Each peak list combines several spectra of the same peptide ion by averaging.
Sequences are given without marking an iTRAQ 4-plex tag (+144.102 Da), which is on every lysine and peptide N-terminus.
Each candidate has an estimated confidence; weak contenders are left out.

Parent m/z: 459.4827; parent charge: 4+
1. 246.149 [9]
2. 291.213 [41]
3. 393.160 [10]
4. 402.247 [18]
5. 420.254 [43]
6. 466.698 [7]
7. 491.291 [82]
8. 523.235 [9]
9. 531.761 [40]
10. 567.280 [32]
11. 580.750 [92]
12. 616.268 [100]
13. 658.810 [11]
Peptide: QHS[+79.9663]AHFLDAIAEK - 99%
PTMs: phosphorylation on S3
Chemical formula: C73[13C]6H124N21[15N]2O25P
Theoretical neutral mass: 1833.9018 Da
Cleavages seen: 8 of 12
Order taken from the database: Q1-H5
Peak annotations:
246.149	y3++
291.213	y1
393.160	b5++
402.247	y2-H2O
420.254	y2
466.698	b6++
491.291	y3
523.235	b7++
531.761	b8-H3PO4++
567.280	b9-H3PO4++
580.750	b8++
616.268	b9++

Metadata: Sample source (organism): Plasmodium falciparum. Precursor fragmentation: HCD.